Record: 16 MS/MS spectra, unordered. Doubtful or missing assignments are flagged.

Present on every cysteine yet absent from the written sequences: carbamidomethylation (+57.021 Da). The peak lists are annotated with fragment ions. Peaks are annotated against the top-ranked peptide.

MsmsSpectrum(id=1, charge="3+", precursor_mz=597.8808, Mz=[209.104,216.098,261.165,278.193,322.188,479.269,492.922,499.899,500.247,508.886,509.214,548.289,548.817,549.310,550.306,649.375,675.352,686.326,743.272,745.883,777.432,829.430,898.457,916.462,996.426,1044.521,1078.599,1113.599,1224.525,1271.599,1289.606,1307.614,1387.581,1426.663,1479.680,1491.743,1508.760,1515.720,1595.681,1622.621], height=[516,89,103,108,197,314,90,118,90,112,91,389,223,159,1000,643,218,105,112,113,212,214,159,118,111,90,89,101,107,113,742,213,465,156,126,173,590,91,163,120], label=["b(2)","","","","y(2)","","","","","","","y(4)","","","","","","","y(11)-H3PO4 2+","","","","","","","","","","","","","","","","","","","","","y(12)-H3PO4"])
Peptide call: AHYS(+79.97)RQSS(+79.97)S(+79.97)PEFR 20%; else AHYS(+79.97)RQS(+79.97)SS(+79.97)PEFR 15%; else AHYSRQS(+79.97)S(+79.97)S(+79.97)PEFR 10%; else AHY(+79.97)S(+79.97)RQSSS(+79.97)PEFR 5%

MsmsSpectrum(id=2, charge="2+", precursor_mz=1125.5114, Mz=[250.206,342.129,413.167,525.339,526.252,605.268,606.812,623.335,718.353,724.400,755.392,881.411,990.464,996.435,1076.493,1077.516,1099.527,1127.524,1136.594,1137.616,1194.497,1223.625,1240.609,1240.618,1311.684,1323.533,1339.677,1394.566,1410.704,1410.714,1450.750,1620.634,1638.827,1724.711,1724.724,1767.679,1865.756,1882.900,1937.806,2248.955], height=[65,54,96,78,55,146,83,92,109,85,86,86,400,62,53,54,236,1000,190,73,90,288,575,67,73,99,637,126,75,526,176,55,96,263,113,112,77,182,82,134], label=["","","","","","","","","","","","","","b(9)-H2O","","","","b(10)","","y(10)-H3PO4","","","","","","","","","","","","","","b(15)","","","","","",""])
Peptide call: VAHSFNCTPIEGMLS(+79.97)HQLK as its M+1 isotope 20%; else QLQFLPLDDS(+79.97)EEKTYSEK 5%

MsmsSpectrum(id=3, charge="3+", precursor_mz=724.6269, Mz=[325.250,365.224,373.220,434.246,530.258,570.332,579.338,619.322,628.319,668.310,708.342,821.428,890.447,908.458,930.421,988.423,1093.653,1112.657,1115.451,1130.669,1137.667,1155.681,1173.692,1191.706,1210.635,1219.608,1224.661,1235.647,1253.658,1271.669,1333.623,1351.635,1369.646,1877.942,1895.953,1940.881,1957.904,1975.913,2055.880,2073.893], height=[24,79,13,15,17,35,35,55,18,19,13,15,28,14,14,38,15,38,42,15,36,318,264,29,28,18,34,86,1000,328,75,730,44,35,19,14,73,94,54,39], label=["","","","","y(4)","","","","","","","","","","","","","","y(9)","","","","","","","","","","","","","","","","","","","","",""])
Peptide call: ARPS(+79.97)PGHCLPEDEDPEER as its M+1 isotope 40%

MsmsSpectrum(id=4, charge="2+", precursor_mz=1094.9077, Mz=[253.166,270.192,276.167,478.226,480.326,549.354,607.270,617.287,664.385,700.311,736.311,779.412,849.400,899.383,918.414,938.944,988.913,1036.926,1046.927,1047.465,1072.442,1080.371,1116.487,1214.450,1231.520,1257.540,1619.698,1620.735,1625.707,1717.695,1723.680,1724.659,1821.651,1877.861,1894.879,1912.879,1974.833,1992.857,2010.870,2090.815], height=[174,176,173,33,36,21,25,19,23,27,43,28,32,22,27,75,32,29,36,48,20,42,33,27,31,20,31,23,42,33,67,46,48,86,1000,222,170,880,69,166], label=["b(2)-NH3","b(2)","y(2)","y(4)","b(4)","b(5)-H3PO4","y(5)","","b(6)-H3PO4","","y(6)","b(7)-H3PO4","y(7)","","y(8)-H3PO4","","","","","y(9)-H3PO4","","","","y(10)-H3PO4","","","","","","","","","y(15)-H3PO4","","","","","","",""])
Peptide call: LRPIS(+79.97)DDS(+79.97)ES(+79.97)IEESDTR 98%

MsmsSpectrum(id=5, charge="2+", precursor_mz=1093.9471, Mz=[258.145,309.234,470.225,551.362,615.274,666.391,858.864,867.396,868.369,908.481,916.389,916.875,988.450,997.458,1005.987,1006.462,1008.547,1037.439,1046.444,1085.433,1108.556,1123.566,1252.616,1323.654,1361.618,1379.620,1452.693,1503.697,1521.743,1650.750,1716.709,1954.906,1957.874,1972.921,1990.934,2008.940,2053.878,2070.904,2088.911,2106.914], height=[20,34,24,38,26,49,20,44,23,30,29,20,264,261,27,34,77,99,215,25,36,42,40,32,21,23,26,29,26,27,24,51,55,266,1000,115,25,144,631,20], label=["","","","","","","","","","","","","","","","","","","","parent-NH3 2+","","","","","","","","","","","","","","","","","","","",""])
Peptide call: EDPAYWFLS(+79.97)DEN(+0.98)SLEYK 40%

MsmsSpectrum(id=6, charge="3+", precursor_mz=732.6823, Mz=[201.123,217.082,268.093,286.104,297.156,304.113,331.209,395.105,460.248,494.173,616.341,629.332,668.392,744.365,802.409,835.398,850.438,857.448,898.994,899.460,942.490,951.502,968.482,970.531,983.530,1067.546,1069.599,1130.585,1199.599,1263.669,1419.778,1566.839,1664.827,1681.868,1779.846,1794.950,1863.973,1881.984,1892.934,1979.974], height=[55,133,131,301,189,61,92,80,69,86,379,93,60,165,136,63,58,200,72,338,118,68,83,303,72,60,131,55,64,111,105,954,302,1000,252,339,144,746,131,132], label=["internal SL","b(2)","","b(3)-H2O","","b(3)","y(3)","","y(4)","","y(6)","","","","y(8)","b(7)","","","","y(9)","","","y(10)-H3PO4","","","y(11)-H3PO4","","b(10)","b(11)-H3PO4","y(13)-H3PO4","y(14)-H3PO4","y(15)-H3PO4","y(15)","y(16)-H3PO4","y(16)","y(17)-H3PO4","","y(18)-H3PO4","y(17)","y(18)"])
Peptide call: DTSLDFRPVVS(+79.97)PAN(+0.98)GVEGVR 90%

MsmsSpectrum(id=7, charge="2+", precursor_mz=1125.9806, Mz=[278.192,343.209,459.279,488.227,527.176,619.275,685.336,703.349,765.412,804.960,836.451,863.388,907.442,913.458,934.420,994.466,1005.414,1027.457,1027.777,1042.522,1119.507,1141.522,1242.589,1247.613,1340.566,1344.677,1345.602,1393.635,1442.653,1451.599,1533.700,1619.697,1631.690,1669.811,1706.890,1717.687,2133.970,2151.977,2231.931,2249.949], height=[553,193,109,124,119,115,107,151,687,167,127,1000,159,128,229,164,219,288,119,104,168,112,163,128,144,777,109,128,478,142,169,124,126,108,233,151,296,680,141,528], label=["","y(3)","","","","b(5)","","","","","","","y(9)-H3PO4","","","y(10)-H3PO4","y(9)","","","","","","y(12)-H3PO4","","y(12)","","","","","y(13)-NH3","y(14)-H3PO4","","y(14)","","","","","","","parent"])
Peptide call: TPEQYYQTFSPSSSHS(+79.97)PAR as its M+1 isotope 65%; else TPEQYYQTFSPSSS(+79.97)HSPAR as its M+1 isotope 10%; else TPEQYYQTFSPSS(+79.97)SHSPAR as its M+1 isotope 10%

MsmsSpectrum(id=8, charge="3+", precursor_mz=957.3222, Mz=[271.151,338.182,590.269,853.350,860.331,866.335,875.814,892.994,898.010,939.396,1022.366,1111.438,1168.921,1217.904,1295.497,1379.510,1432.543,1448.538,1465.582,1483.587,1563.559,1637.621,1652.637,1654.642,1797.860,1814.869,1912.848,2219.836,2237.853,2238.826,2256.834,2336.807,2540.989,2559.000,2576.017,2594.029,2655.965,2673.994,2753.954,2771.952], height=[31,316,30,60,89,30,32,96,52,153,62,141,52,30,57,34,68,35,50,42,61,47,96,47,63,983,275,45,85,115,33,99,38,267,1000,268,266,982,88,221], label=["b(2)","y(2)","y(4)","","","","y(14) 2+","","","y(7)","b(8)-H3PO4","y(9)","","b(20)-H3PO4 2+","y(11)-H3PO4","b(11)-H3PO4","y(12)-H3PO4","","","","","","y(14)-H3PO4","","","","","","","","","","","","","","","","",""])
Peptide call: RNS(+79.97)DRS(+79.97)EDGYHS(+79.97)DGDYGEHDYR 85%

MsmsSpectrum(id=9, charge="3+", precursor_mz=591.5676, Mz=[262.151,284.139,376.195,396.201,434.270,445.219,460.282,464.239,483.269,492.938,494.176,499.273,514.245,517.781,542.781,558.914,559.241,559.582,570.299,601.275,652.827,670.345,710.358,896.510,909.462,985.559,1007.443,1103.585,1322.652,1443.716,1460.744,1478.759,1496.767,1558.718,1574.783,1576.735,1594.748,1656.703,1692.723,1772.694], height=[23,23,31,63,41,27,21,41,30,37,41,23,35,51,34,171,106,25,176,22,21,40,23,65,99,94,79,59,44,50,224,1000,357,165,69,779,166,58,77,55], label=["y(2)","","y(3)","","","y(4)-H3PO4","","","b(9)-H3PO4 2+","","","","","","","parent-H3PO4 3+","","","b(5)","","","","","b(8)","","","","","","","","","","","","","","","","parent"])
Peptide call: RGLQDGLRS(+79.97)S(+79.97)S(+79.97)NSR 85%

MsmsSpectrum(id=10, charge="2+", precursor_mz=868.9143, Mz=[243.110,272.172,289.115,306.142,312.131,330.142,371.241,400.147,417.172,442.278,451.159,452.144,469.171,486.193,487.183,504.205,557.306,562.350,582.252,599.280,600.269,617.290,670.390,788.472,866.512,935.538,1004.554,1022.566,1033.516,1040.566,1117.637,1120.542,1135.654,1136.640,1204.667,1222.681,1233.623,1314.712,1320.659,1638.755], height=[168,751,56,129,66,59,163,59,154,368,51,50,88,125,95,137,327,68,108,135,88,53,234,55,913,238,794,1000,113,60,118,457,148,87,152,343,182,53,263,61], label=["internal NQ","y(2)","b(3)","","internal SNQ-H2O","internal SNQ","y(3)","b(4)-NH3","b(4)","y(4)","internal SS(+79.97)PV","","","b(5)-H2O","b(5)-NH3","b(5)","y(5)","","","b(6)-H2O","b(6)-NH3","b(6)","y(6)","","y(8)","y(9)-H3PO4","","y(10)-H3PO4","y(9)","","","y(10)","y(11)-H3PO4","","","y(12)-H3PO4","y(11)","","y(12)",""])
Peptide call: SSNQSISS(+79.97)PVLDAVPR 99%

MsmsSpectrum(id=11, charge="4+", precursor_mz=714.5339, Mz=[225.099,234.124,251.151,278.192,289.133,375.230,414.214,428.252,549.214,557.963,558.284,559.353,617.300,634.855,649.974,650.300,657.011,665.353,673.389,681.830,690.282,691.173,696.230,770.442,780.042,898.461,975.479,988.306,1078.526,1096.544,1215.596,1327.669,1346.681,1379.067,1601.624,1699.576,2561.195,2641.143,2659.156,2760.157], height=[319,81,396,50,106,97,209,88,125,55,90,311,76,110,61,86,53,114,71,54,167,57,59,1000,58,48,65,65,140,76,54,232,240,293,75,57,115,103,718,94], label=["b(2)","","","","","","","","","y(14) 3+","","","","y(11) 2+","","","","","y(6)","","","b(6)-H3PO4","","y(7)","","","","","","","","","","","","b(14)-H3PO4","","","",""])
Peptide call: SHS(+79.97)DS(+79.97)DLS(+79.97)DHHEPICKPGLELNK 80%

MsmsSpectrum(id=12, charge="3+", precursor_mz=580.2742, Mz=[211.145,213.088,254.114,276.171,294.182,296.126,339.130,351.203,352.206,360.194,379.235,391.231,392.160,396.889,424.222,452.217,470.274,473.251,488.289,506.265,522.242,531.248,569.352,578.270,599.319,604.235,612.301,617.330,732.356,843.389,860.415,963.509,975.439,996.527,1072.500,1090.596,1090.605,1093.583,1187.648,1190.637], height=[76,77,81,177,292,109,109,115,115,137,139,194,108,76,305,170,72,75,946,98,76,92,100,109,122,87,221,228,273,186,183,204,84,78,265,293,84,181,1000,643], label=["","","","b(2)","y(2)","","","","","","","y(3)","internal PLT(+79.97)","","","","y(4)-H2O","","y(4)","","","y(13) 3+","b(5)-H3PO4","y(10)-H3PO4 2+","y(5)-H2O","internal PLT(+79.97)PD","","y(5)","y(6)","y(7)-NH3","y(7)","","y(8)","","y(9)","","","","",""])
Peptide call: FKPLT(+79.97)PDQDEPPFK 99%

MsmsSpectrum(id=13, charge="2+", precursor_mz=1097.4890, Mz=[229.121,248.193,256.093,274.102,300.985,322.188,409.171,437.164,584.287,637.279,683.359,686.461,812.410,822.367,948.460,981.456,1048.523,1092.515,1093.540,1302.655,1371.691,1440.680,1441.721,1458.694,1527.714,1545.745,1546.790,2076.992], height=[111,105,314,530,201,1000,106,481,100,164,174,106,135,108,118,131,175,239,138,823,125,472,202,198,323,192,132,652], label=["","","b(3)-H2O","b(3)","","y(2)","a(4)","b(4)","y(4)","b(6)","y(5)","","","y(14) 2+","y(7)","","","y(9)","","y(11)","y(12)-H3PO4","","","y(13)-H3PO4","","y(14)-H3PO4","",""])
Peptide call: DSAYISSS(+79.97)PLGSHQVFDFR as its M+1 isotope 95%

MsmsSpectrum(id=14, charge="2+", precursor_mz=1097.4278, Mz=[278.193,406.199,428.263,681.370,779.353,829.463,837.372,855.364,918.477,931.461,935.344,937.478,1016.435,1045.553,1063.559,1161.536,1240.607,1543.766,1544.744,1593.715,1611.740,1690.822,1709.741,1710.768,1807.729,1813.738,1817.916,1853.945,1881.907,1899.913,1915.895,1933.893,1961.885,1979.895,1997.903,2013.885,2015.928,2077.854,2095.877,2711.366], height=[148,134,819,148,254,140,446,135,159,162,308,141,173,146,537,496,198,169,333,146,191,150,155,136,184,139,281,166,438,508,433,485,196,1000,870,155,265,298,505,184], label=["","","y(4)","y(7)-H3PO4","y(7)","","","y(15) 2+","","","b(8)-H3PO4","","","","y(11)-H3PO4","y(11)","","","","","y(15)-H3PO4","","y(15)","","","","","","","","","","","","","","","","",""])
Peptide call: AM(+15.99)VS(+79.97)PFHS(+79.97)PPSTPSS(+79.97)PGVR 55%

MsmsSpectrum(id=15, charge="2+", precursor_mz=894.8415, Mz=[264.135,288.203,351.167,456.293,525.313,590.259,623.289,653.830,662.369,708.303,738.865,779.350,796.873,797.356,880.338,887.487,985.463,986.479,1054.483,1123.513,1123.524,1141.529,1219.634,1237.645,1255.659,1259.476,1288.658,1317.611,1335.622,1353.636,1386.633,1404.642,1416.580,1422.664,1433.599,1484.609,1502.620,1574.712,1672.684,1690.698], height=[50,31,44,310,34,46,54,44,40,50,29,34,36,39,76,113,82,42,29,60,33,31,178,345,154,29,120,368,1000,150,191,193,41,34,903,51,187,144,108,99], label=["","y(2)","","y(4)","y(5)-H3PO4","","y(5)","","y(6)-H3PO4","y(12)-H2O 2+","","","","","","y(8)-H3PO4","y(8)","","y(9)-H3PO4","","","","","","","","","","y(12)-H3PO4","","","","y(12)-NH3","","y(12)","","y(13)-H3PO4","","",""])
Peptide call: TSS(+79.97)PPSS(+79.97)PQHS(+79.97)PALR 75%; else T(+79.97)SSPPSS(+79.97)PQHS(+79.97)PALR 5%; else TSS(+79.97)PPS(+79.97)SPQHS(+79.97)PALR 5%

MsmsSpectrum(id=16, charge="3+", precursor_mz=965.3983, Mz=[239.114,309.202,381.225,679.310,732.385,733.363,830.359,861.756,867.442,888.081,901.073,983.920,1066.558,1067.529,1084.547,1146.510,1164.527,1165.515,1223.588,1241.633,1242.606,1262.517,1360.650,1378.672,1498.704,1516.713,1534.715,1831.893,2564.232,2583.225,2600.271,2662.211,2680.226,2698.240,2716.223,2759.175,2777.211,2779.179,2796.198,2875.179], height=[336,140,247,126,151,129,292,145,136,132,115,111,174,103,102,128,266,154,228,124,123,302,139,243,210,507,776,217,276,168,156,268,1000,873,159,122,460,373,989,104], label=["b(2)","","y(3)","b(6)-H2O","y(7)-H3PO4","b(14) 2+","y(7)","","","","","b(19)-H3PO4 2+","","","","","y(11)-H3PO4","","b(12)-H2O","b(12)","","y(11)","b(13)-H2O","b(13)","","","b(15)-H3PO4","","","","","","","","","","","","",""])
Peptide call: HTEDTISVASSLHSS(+79.97)PPAS(+79.97)PQGS(+79.97)PHK 45%

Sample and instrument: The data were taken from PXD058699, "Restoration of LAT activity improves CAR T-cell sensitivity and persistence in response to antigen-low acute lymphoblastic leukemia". Sample origin: Homo sapiens. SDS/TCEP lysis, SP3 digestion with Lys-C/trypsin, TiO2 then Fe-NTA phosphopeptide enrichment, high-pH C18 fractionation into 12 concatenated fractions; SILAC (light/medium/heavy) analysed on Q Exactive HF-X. Digestion: trypsin. Instrument: Q Exactive HF-X. Processing: isotope clusters collapsed and converted to charge 1; other peaks left as measured.